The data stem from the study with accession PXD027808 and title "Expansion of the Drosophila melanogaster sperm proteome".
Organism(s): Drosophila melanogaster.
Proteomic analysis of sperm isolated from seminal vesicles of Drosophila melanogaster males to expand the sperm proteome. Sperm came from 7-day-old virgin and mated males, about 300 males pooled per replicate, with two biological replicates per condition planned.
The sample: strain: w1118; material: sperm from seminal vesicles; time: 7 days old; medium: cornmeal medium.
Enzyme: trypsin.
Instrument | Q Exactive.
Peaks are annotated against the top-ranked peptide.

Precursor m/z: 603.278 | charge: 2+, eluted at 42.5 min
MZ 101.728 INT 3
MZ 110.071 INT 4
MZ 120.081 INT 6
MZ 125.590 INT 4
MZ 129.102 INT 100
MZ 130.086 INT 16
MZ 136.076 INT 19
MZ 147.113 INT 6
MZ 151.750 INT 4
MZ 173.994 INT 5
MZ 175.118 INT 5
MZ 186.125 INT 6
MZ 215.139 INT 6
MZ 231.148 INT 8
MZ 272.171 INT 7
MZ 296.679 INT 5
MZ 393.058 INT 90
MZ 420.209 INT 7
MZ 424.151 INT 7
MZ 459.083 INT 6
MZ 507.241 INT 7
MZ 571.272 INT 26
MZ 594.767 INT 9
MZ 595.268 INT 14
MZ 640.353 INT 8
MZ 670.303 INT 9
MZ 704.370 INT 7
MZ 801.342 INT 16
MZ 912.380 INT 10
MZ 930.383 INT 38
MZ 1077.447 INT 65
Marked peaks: Imm-F 120.081, y1-H2O 129.102, y1-NH3 130.086, Imm-Y 136.076, y1 147.113, y4 420.209, int(EMY) 424.151, y5 507.241, precursor-NH3^2 594.767, y6 670.303, y7 801.342, b8-H2O 912.380, y8 930.383, y9 1077.447
Proposed peptide: KFEMYSSGEK [99%]
Modifications: none
Calculated mass: 1204.5434 Da
From protein: Male fertility factor kl3 (kl-3, A8Y5B7)
Protein positions: 1353-1362
Protein's organism: Drosophila melanogaster
Measured neutral mass: 1204.541 Da